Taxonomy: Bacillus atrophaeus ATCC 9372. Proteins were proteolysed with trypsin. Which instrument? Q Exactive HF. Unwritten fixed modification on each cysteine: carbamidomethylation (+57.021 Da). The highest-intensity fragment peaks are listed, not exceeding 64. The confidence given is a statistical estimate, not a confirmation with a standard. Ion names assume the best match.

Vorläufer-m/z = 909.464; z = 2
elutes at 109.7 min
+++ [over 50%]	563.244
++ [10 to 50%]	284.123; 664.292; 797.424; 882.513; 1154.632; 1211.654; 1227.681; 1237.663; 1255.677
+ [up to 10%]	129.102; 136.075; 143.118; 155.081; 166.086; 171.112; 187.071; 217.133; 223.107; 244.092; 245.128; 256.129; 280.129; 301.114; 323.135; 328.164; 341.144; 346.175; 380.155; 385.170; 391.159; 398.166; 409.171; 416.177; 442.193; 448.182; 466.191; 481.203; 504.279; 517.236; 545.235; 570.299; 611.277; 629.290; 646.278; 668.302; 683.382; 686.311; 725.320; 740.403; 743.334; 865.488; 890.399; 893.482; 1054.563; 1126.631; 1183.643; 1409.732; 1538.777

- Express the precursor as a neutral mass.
  It comes to 1816.913 Da, via (m/z − 1.00728) × 2.

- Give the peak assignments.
  143.12: a2, 155.08: int(PG), 166.09: y1, 171.11: b2, 187.07: int(GE), 217.13: int(PF-CO), 223.11: y2, 244.09: int(EN), 245.13: int(PF), 256.13: int(TPG), 280.13: y3, 284.12: int(PGE), 301.11: int(GEGG), 328.16: int(PFT-H2O), 341.14: int(PGEG), 346.18: int(PFT), 385.17: int(TPGE), 391.16: y4-H2O, 398.17: int(PGEGG), 409.17: y4, 448.18: y5-H2O, 466.19: y5, 504.28: b9²⁺, 545.24: y6-H2O, 563.24: y6, 570.30: b5, 629.29: int(PFTPGE), 646.28: y7-H2O, 664.29: y7, 683.38: b6, 797.42: b7, 890.40: y9-H2O, 893.48: b8-NH3, 1126.63: a10, 1154.63: b10, 1227.68: a11, 1237.66: b11-H2O, 1255.68: b11, 1538.78: b14

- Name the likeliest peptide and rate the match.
  AVENRLNIPFTPGEGGF - 99%

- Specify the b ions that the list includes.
  b2, b5, b6, b7, b9, b10, b11 and b14.

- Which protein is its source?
  Spore coat protein (Inner coat) (BATR1942_17800, A0ABM5M2W8), residues 106 to 122.

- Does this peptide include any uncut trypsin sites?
  Missed after R5; count 1.

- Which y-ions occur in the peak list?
  y1, y2, y3, y4, y5, y6 and y7.